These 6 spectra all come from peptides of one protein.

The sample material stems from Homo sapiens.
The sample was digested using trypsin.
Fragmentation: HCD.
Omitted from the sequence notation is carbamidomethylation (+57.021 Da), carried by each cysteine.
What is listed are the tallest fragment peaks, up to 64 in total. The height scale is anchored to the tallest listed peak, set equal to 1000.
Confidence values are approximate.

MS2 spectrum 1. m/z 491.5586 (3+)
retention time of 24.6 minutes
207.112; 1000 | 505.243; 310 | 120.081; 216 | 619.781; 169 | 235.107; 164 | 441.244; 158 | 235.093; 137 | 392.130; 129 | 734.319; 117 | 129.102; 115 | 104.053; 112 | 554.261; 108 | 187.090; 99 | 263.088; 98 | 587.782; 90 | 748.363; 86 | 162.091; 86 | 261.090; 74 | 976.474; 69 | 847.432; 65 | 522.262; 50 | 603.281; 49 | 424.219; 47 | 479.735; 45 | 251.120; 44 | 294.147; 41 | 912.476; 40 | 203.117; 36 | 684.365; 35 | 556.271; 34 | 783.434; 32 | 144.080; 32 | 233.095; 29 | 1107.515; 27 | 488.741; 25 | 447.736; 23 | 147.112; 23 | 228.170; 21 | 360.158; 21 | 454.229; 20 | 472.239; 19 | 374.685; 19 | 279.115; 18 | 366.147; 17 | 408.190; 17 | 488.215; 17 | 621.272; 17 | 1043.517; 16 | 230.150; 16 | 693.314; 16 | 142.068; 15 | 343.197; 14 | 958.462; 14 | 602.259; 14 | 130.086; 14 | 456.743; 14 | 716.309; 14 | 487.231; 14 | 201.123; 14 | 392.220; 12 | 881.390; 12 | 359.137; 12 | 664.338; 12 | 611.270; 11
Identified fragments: 147.11: y1 +K | 294.15: y2 +M[+15.9949] | 408.19: y3 +N | 505.24: y4 +P | 748.36: y6 +KD | 374.69: y6 2+ | 847.43: y7 +V | 424.22: y7 2+ | 976.47: y8 +E | 488.74: y8 2+ | 1107.52: y9 +M | 554.26: y9 2+ | 619.78: y10 2+ +M | 693.31: y11 2+ +F | 235.11: b2 +SF | 366.15: b3 +M | 129.10: y1-H2O | 130.09: y1-NH3 | 230.15: y2-CH4SO | 441.24: y4-CH4SO | 487.23: y4-H2O | 488.22: y4-NH3 | 556.27: y5-CH4SO | 602.26: y5-H2O | 684.37: y6-CH4SO | 783.43: y7-CH4SO | 392.22: y7-CH4SO 2+ | 912.48: y8-CH4SO | 958.46: y8-H2O | 456.74: y8-CH4SO 2+ | 479.74: y8-H2O 2+ | 1043.52: y9-CH4SO | 522.26: y9-CH4SO 2+ | 587.78: y10-CH4SO 2+ | 611.27: y10-NH3 2+ | 207.11: a2 | 228.17: int(VK) | 233.10: int(ME-CO) | 235.09: int(MM-CO) | 251.12: int(FM-CO) | 261.09: int(ME) | 263.09: int(MM) | 279.12: int(FM) | 343.20: int(VKD) | 359.14: int(PNM[+15.9949]) | 360.16: int(MEV) | 392.13: int(MME) | 472.24: int(EVKD) | 104.05: imm M | 120.08: imm F
Assignment: SFMMEVKDPNM[+15.9949]K (prob. 99%)

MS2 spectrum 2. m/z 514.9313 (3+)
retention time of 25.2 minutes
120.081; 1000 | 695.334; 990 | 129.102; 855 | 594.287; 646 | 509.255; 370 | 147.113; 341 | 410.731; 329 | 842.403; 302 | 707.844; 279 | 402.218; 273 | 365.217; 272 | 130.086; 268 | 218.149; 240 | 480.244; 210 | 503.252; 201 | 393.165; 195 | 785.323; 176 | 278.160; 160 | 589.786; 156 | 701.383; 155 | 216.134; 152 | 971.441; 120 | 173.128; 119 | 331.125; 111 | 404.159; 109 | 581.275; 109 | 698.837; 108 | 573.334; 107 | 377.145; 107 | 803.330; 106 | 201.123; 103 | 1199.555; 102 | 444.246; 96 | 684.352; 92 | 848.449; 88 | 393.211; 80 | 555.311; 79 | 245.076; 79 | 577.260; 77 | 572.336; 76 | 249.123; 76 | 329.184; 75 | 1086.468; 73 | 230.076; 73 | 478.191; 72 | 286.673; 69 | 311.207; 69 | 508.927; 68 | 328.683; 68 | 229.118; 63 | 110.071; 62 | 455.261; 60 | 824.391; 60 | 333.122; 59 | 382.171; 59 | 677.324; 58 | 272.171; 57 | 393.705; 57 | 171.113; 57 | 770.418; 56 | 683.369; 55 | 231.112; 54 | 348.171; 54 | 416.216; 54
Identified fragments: 147.11: y1 +K | 218.15: y2 +A | 365.22: y3 +F | 480.24: y4 +D | 594.29: y5 +N | 695.33: y6 +T | 348.17: y6 2+ | 842.40: y7 +F | 971.44: y8 +E | 1086.47: y9 +D | 1199.56: y10 +L | 707.84: y12 2+ +SK | 216.13: b2 +KS | 572.34: b5 +KLD | 286.67: b5 2+ | 701.38: b6 +E | 848.45: b7 +F | 589.79: b10 2+ +TND | 698.84: b12 2+ +FA | 129.10: y1-H2O | 130.09: y1-NH3 | 201.12: y2-NH3 | 577.26: y5-NH3 | 677.32: y6-H2O | 824.39: y7-H2O | 555.31: b5-NH3 | 278.16: b5-NH3 2+ | 683.37: b6-H2O | 684.35: b6-NH3 | 416.22: b7-NH3 2+ | 581.28: b10-NH3 2+ | 508.93: precursor-H2O 3+ | 509.26: precursor-NH3 3+ | 229.12: int(LD) | 230.08: int(ND) | 231.11: int(FT-H2O) | 245.08: int(DE) | 249.12: int(FT) | 331.13: int(TND) | 377.15: int(NDF) | 444.25: int(SKLD) | 478.19: int(FTND) | 120.08: imm F
Assignment: KSKLDEFTNDFAK (prob. 99%)

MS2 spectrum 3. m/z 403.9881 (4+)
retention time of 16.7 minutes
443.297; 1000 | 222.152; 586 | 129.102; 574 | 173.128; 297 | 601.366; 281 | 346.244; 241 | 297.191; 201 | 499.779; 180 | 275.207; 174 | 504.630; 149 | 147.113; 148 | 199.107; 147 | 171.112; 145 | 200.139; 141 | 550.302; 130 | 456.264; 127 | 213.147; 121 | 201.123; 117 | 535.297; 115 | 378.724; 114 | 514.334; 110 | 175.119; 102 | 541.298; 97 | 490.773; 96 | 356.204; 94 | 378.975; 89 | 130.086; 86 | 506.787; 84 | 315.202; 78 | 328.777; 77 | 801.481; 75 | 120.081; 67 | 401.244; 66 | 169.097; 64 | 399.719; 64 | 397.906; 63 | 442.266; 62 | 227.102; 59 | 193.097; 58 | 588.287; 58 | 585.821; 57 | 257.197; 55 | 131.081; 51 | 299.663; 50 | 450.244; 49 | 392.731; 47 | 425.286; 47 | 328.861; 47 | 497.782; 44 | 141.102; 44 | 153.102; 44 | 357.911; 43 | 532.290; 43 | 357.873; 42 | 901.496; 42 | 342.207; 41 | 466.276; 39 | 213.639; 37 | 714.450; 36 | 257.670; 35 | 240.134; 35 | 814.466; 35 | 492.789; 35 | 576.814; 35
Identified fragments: 147.11: y1 +K | 275.21: y2 +K | 346.24: y3 +A | 443.30: y4 +P | 222.15: y4 2+ | 514.33: y5 +A | 257.67: y5 2+ | 601.37: y6 +S | 714.45: y7 +L | 801.48: y8 +S | 401.24: y8 2+ | 504.63: y14 3+ | 378.72: y14 4+ | 199.11: b2 +TP | 450.24: b8 2+ | 506.79: b9 2+ +L | 550.30: b10 2+ +S | 585.82: b11 2+ +A | 129.10: y1-H2O | 130.09: y1-NH3 | 257.20: y2-H2O | 425.29: y4-H2O | 213.64: y4-NH3 2+ | 392.73: y8-NH3 2+ | 497.78: b9-H2O 2+ | 541.30: b10-H2O 2+ | 576.81: b11-H2O 2+ | 171.11: a2 | 141.10: int(AP-CO) | 169.10: int(AP) | 173.13: int(IS-CO) | 200.14: int(AK) | 201.12: int(IS) | 227.10: int(PE) | 240.13: int(APA) | 297.19: int(PAK) | 378.98: y14 4+ isotope
Assignment: TPEKDKISLSAPAKK (prob. 99%)

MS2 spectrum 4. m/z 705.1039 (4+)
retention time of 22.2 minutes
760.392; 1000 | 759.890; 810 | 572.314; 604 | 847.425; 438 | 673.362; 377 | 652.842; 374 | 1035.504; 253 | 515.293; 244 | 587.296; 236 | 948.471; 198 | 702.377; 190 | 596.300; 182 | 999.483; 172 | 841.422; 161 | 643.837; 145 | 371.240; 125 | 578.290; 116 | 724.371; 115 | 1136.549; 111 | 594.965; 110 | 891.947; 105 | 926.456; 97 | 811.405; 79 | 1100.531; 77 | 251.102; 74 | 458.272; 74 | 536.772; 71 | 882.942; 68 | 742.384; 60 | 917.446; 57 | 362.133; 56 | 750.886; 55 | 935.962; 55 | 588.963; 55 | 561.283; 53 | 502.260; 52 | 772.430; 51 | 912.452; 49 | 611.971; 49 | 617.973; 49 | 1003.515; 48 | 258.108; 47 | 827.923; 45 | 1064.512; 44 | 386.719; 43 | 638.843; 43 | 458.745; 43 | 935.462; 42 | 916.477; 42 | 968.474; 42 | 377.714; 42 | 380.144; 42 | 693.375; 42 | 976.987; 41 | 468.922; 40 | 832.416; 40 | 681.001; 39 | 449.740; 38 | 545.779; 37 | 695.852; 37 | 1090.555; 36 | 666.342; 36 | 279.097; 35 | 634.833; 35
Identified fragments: 371.24: y3 +PVR | 458.27: y4 +S | 515.29: y5 +G | 572.31: y6 +G | 673.36: y7 +T | 760.39: y8 +S | 847.43: y9 +S | 948.47: y10 +T | 1035.50: y11 +S | 1136.55: y12 +T | 772.43: b7 | 386.72: b7 2+ | 916.48: b9 +GS | 458.75: b9 2+ | 1003.52: b10 +S | 502.26: b10 2+ | 1090.56: b11 +S | 545.78: b11 2+ | 596.30: b12 2+ +T | 652.84: b13 2+ +L | 702.38: b14 2+ +V | 759.89: b15 2+ +D | 841.42: b16 2+ +Y | 561.28: b16 3+ | 891.95: b17 2+ +T | 594.97: b17 3+ | 935.46: b18 2+ +S | 742.38: y8-H2O | 377.71: b7-H2O 2+ | 449.74: b9-H2O 2+ | 536.77: b11-H2O 2+ | 587.30: b12-H2O 2+ | 643.84: b13-H2O 2+ | 693.38: b14-H2O 2+ | 750.89: b15-H2O 2+ | 832.42: b16-H2O 2+ | 882.94: b17-H2O 2+ | 926.46: b18-H2O 2+ | 976.99: b19-H2O 2+ | 1064.51: b21-NH3 2+ | 251.10: int(DY-CO) | 279.10: int(DY) | 362.13: int(DYT-H2O) | 380.14: int(DYT) | 935.96: b18 2+ isotope
Assignment: RKVTGTEGSSSTLVDYTSTSSTGGSPVR (prob. 99%)

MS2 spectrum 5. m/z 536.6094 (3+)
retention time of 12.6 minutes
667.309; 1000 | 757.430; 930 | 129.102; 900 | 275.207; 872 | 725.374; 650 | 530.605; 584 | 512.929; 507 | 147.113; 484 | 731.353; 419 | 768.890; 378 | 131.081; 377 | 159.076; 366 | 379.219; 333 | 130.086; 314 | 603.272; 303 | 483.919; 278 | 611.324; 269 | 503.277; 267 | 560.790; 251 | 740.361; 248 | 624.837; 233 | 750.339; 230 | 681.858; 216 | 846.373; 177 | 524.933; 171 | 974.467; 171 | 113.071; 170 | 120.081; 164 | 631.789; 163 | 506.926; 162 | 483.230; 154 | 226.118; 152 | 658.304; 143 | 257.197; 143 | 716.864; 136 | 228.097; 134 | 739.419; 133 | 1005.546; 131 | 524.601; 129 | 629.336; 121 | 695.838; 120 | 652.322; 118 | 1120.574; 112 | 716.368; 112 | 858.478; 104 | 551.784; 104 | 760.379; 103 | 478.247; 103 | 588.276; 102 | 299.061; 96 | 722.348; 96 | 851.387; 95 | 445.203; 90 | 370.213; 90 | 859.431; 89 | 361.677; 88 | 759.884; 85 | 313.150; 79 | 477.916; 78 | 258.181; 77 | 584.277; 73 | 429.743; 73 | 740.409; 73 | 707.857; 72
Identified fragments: 147.11: y1 +K | 275.21: y2 +K | 757.43: y6 | 379.22: y6 2+ | 858.48: y7 +T | 429.74: y7 2+ | 1005.55: y8 +F | 503.28: y8 2+ | 1120.57: y9 +D | 560.79: y9 2+ | 624.84: y10 2+ +K | 681.86: y11 2+ +N | 725.37: y12 2+ +S | 483.92: y12 3+ | 768.89: y13 2+ +S | 512.93: y13 3+ | 159.08: b2 +AS | 603.27: b6 | 750.34: b7 +F | 851.39: b8 +T | 667.31: b12 2+ | 731.35: b13 2+ +K | 129.10: y1-H2O | 130.09: y1-NH3 | 257.20: y2-H2O | 258.18: y2-NH3 | 739.42: y6-H2O | 740.41: y6-NH3 | 370.21: y6-H2O 2+ | 551.78: y9-H2O 2+ | 716.37: y12-H2O 2+ | 716.86: y12-NH3 2+ | 759.88: y13-H2O 2+ | 760.38: y13-NH3 2+ | 228.10: b3-H2O | 658.30: b12-H2O 2+ | 722.35: b13-H2O 2+ | 131.08: a2 | 530.61: precursor-H2O 3+ | 313.15: int(TPN) | 445.20: int(SNKD) | 483.23: int(PNRD) | 611.32: int(PNRDK) | 120.08: imm F
Assignment: ASSNKDFTPNRDKK (prob. 99%)

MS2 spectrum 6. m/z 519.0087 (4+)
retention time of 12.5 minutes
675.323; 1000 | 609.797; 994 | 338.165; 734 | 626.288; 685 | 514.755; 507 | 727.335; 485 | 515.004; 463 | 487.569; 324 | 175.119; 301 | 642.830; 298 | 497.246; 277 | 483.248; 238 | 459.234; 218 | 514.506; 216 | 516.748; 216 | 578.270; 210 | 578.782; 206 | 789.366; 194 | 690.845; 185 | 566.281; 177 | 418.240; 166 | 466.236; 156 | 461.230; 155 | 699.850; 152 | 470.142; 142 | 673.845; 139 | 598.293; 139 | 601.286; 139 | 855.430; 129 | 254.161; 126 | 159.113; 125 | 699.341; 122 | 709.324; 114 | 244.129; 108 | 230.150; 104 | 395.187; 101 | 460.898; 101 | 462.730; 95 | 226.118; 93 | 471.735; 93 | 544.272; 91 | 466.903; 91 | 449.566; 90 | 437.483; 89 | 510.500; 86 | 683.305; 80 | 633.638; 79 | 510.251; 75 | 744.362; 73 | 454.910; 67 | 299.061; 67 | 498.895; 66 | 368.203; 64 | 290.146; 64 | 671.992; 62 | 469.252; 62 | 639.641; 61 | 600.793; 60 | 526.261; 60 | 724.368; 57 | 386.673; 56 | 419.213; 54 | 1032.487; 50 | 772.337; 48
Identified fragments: 175.12: y1 +R | 290.15: y2 +D | 418.24: y3 +K | 578.27: y4 +C | 675.32: y5 +P | 338.17: y5 2+ | 789.37: y6 +N | 395.19: y6 2+ | 459.23: y7 2+ +K | 1032.49: y8 +D | 516.75: y8 2+ | 566.28: y9 2+ +V | 609.80: y10 2+ +S | 673.85: y11 2+ +K | 449.57: y11 3+ | 724.37: y12 2+ +T | 483.25: y12 3+ | 526.26: y13 3+ +E | 639.64: y16 3+ +PNE | 254.16: b2 +RP | 368.20: b3 +N | 497.25: b4 +E | 626.29: b5 +E | 727.34: b6 +T | 855.43: b7 +K | 471.74: b8 2+ +S | 578.78: b10 2+ +VD | 642.83: b11 2+ +K | 699.85: b12 2+ +N | 466.90: b12 3+ | 633.64: b16 3+ | 772.34: y6-NH3 | 386.67: y6-NH3 2+ | 600.79: y10-H2O 2+ | 601.29: y10-NH3 2+ | 709.32: b6-H2O | 419.21: b7-H2O 2+ | 462.73: b8-H2O 2+ | 690.85: b12-H2O 2+ | 469.25: a4 | 598.29: a5 | 699.34: a6 | 514.51: precursor-H2O 4+ | 514.76: precursor-NH3 4+ | 230.15: int(TK) | 244.13: int(DK) | 515.00: precursor-NH3 4+ isotope
Assignment: RPNEETKSVDKNPCKDR (prob. 99%)

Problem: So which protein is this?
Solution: E3 ubiquitin-protein ligase RBBP6 (RBBP6, Q7Z6E9).